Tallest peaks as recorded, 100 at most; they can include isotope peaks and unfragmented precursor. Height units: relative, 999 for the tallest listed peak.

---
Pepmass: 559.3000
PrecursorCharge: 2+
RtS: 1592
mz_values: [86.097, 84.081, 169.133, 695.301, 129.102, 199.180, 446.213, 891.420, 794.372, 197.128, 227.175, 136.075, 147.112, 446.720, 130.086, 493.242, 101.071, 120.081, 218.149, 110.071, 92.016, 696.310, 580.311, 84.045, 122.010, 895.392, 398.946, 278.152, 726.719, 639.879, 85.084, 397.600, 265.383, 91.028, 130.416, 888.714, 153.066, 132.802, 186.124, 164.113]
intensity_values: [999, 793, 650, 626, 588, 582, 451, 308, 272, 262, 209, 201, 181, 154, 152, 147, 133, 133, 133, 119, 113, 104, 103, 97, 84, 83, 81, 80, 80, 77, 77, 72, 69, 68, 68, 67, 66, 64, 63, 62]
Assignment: LIPVSDNTMK
How sure: 99%
Matched intensity: 75%
Cleavages seen: 6 of 9
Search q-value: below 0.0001
Protein: LOW QUALITY PROTEIN: titin (LOC103524768, A0A3Q0IN52)
Position in protein: 1600-1609
Order taken from the database: S5-D6, N7-T8
Fragment ions: 84.081 is imm K-17 | 85.084 is imm K-17 isotope | 86.097 is imm L/I | 129.102 is y1-18 | 130.086 is y1-17 | 147.112 is y1 | 169.133 is int(PV-28) | 197.128 is int(PV) | 199.180 is a2 | 227.175 is b2 | 278.152 is y2 | 446.213 is y8^2+ | 493.242 is y4 | 695.301 is y6 | 696.310 is y6 isotope | 794.372 is y7 | 891.420 is y8

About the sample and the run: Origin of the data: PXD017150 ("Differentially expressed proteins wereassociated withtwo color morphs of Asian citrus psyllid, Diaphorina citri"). Species: Diaphorina citri. Peptides were produced with trypsin as the protease. Which instrument? Q Exactive.